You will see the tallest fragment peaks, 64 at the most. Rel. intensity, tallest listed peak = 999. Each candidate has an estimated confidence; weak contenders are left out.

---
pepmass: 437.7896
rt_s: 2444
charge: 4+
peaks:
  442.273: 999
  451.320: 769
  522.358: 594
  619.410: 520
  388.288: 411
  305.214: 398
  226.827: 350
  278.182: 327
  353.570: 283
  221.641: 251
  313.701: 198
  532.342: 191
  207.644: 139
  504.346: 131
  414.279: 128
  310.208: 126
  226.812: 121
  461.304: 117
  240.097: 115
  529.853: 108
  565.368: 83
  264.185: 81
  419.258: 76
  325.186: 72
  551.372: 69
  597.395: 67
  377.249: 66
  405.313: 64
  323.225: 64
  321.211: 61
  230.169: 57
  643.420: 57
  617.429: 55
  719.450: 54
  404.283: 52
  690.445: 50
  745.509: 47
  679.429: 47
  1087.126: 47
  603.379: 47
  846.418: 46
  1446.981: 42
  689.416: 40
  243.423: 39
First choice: [TMTpro]-HLAK[TMTpro]APAK[TMTpro] (almost certain)
Modified residues: a TMTpro tag on the N-terminus, a TMTpro tag on K4 and a TMTpro tag on K8
Calculated monoisotopic mass: 1747.1290 Da
Intensity explained: 67%
Cleavages seen: 7 of 7
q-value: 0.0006
Neutral mass: 1747.129 Da
Stretches of unproven order: none
Assignments: 221.641 [b1++], 278.182 [b2++], 305.214 [whole tag], 310.208 [y3++], 313.701 [b3++], 353.570 [b4+++], 377.249 [b5+++], 414.279 [a1], 442.273 [b1], 451.320 [y1], 504.346 [y2-H2O], 522.358 [y2], 529.853 [b4++], 565.368 [b5++], 597.395 [y6++], 617.429 [internal-LAK[TMTpro]], 619.410 [y3], 690.445 [y4]

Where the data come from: Proteolysis: trypsin. Which instrument? Orbitrap Fusion Lumos.